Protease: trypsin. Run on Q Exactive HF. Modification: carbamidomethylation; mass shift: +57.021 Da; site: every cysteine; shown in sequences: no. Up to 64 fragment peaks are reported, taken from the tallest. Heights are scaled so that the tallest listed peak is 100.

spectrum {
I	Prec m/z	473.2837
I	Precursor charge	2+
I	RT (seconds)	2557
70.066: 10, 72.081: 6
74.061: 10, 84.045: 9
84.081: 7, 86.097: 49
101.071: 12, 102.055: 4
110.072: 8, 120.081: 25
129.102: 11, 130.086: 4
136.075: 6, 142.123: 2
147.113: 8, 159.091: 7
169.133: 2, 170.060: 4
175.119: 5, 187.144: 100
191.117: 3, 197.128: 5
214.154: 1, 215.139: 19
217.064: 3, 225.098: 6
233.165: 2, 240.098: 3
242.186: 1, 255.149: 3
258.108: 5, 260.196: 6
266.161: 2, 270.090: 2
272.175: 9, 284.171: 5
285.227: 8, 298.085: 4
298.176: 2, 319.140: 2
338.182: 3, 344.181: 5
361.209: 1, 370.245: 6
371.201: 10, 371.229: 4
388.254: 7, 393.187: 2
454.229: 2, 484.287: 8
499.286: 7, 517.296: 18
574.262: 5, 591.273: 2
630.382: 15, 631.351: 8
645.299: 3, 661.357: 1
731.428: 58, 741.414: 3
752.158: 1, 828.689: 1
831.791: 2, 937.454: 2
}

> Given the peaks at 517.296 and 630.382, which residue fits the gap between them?
A gap of 113.086 fits leucine or isoleucine (L/I), residue mass 113.084.

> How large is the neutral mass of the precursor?
By the relation M = (m/z − 1.00728) × 2, M is 944.553 Da.

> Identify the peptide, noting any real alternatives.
{"TLTIEQLK": 0.99}

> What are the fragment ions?
187.14: a2
731.43: y6
86.10: Imm-L/I
215.14: b2
517.30: y4
630.38: y5
101.07: Imm-Q
129.10: y1-H2O
74.06: a1
84.05: Imm-E-H2O
147.11: y1
84.08: Imm-K-NH3
499.29: y4-H2O
388.25: y3
260.20: y2
370.25: y3-H2O
197.13: b2-H2O
258.11: internal-EQ
344.18: internal-TIE
130.09: y1-NH3
371.23: y3-NH3
102.06: Imm-E
240.10: internal-EQ-H2O
298.18: b3-H2O
242.19: y2-H2O

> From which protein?
RRM domain-containing protein (A0A5K4EZF5), residues 299 to 306.

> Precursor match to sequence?
The error is -1.5 ppm, given a calculated m/z of 473.2844.

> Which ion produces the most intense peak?
m/z 187.144: a2, the first 2 residues (TL), charge 1+, minus CO.